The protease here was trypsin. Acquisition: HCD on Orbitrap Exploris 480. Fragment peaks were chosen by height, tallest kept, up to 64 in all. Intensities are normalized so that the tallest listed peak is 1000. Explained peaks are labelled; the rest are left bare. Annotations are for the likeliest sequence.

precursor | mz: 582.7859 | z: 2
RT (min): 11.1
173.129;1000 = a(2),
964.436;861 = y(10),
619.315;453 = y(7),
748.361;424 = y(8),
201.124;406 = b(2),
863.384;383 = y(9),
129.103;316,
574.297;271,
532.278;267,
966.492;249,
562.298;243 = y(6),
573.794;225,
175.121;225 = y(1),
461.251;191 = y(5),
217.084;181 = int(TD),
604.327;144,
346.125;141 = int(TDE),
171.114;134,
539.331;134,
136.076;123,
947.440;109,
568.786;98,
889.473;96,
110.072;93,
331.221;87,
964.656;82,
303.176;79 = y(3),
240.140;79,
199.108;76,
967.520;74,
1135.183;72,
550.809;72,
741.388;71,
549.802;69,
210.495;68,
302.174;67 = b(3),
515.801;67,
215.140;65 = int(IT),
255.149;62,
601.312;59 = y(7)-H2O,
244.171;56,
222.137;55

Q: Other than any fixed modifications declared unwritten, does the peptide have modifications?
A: The answer is no.

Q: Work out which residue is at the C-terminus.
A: Arginine, symbol R.

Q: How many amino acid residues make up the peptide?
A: Peptide length = 12 residues.

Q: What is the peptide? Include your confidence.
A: SITDEGTGTAGR
Estimated confidence: 90%

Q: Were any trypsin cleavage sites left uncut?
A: The peptide contains none.

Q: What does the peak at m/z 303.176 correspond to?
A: m/z 303.176 = y(3); the last 3 residues (AGR), charge 1+.

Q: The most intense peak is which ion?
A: The signal at m/z 173.129 is annotated a(2): the first 2 residues (SI), charge 1+, minus CO.